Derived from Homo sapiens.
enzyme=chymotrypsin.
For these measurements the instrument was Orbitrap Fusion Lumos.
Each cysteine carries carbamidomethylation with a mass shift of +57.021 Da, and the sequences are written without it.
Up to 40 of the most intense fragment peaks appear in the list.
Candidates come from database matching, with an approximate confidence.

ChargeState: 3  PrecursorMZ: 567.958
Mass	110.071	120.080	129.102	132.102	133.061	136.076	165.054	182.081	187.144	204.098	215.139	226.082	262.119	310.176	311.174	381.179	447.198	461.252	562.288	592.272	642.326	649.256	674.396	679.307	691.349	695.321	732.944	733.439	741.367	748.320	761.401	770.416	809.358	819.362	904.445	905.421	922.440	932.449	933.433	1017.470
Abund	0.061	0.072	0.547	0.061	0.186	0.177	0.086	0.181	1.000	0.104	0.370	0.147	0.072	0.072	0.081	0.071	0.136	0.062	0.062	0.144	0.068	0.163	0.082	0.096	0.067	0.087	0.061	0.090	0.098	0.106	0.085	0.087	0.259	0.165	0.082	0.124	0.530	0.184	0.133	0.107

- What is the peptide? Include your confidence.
  FDRDDVALKNFAKY (99%)

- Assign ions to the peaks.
  932.45 b8, 182.08 y1, 136.08 imm(Y), 819.36 b7, 649.26 b5, 748.32 b6, 770.42 y6, 904.45 a8, 310.18 y2, 120.08 imm(F), 642.33 y5, 461.25 internal KNFA, 562.29 precursor-NH3^3